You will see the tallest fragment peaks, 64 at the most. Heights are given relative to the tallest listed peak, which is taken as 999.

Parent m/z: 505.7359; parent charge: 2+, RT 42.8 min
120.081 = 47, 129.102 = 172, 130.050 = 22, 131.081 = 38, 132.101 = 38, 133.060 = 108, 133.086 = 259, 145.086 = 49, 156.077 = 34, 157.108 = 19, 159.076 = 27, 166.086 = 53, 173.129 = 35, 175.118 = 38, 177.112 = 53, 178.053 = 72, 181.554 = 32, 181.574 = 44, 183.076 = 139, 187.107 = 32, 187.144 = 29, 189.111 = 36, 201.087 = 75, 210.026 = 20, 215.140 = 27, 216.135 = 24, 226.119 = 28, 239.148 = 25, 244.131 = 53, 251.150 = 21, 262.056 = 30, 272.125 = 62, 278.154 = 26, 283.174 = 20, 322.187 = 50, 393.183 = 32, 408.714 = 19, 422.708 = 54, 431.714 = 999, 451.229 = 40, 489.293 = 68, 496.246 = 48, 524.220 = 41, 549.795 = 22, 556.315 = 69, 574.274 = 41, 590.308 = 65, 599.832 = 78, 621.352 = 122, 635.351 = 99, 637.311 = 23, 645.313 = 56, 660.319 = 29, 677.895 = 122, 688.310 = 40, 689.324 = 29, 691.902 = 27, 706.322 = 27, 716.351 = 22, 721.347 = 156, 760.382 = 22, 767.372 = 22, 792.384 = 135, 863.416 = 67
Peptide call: GTNTIMDKM - 0.70; or KSTC(cam)LMAAE - 0.10
The evidence is split between these peptides.
Matched peaks, assuming the first:
278.154,y2
393.183,y3
524.220,y4
637.311,y5
159.076,b2
131.081,a2

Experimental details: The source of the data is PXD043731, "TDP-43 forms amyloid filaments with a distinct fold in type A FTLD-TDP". Species of origin: Homo sapiens. Protease for the digest: chymotrypsin. Which instrument and fragmentation? Orbitrap Eclipse and HCD.